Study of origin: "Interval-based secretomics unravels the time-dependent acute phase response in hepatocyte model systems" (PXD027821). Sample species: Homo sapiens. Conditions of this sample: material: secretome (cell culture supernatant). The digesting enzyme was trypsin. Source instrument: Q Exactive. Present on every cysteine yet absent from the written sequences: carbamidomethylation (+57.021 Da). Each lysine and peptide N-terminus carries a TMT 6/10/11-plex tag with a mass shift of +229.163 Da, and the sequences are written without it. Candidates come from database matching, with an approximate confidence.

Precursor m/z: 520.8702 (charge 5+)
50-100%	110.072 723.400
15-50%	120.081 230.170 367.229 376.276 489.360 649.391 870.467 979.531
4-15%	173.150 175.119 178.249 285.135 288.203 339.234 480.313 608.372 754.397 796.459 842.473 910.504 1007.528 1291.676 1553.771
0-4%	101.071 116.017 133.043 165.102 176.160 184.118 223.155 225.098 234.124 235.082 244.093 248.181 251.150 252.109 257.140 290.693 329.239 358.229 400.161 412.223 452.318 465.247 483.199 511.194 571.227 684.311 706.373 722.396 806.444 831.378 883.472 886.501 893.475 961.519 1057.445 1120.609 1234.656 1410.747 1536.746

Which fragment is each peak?
- y1, 376.276
- y2, 489.360
- y3, 649.391
- y4, 796.459
- y5, 910.504
- b1, 367.229
- b1 2+, 184.118
- b2, 480.313
- b3, 608.372
- b4, 723.400
- b5, 870.467
- b6, 1007.528
- b7, 1120.609
- b8, 1234.656
- b8 3+, 412.223
- b9, 1291.676
- b11, 1553.771
- y5-NH3, 893.475
- b4-NH3, 706.373
- b11-NH3, 1536.746
- a1, 339.234
- a2, 452.318
- a5, 842.473
- a6, 979.531
- internal HL-CO, 223.155
- internal QD, 244.093
- internal HL, 251.150
- internal HN, 252.109
- internal FH-CO, 257.140
- internal FH, 285.135
- internal DFH, 400.161
- Imm-Q, 101.071
- Imm-H, 110.072
- Imm-F, 120.081
- Imm-C(cam), 133.043
- cleaved tag, 230.170

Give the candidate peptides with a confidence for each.
HLQDFHLNGFDHNFCLK (firm)

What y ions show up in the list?
y1, y2, y3, y4 and y5.

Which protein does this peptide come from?
Galactose mutarotase (GALM, Q96C23), residues 233 to 249.

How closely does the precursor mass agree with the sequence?
Calculation gives m/z 520.8705, hence an error of -0.5 ppm.

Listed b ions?
b1, b2, b3, b4, b5, b6, b7, b8, b9 and b11.